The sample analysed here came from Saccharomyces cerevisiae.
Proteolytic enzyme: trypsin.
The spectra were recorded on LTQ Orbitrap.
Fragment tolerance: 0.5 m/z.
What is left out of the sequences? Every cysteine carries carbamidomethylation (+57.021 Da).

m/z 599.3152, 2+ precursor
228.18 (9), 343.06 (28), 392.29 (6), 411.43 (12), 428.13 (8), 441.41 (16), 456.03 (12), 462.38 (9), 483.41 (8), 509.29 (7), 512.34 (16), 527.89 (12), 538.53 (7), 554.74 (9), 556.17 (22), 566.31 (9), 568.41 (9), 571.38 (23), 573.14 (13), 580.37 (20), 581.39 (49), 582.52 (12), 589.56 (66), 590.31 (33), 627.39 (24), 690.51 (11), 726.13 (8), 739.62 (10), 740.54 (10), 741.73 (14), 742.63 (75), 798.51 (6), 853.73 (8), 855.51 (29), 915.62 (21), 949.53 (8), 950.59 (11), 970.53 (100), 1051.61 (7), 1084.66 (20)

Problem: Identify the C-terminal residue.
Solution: That is arginine (R).

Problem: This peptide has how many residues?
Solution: 10 residues.

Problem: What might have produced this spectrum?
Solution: INDIDDAFLR[+6.0201] (99%)

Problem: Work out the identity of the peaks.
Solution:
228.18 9 b2+
343.06 28 b3+
392.29 6 ?
411.43 12 ?
428.13 8 y7++ or a4+
441.41 16 y3+
456.03 12 ?
462.38 9 ?
483.41 8 ?
509.29 7 ?
512.34 16 y4+
527.89 12 ?
538.53 7 ?
554.74 9 ?
556.17 22 ?
566.31 9 ?
568.41 9 ?
571.38 23 b5+
573.14 13 ?
580.37 20 ?
581.39 49 ?
582.52 12 ?
589.56 66 ?
590.31 33 ?
627.39 24 y5+
690.51 11 ?
726.13 8 ?
739.62 10 ?
740.54 10 ?
741.73 14 ?
742.63 75 y6+
798.51 6 ?
853.73 8 ?
855.51 29 y7+
915.62 21 ?
949.53 8 ?
950.59 11 ?
970.53 100 y8+
1051.61 7 ?
1084.66 20 y9+

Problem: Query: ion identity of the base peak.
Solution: The m/z 970.53 peak is y8+, meaning the last 8 residues (DIDDAFLR), charge 1+.

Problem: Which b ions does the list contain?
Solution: b2, b3 and b5.